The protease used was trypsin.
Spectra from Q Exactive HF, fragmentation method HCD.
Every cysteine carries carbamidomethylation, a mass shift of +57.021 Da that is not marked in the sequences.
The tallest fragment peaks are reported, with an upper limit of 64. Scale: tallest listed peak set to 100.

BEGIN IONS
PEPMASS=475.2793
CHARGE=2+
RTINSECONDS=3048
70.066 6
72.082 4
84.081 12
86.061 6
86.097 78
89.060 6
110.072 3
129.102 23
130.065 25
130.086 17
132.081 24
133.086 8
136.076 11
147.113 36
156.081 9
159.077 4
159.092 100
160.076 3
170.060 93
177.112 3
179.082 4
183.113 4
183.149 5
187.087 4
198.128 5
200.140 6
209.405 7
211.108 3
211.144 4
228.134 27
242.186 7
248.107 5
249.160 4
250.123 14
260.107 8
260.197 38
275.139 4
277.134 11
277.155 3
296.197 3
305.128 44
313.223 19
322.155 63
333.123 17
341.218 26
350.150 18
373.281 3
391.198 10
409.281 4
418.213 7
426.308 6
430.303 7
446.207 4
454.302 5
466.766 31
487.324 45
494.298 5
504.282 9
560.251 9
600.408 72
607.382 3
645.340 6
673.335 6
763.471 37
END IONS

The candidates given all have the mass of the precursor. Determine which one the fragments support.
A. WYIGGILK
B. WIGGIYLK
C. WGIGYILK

Chosen: A (WYIGGILK). Matched b and y ions: 8 for A, 3 for B and 4 for C.

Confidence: almost certain, 99%
Annotated peaks:
Imm-W: 159.09
Imm-L/I: 86.10
y6: 600.41
a2: 322.16
y5: 487.32
y2: 260.20
y7: 763.47
y1: 147.11
p-NH3 2+: 466.77
internal-IGG: 228.13
internal-IGGI: 341.22
y1-H2O: 129.10
b2: 350.15
y1-NH3: 130.09
Imm-K-NH3: 84.08
Imm-Y: 136.08
internal-YIGG: 391.20
y4: 430.30
y2-H2O: 242.19
internal-YI-CO: 249.16
y3: 373.28
internal-YI: 277.16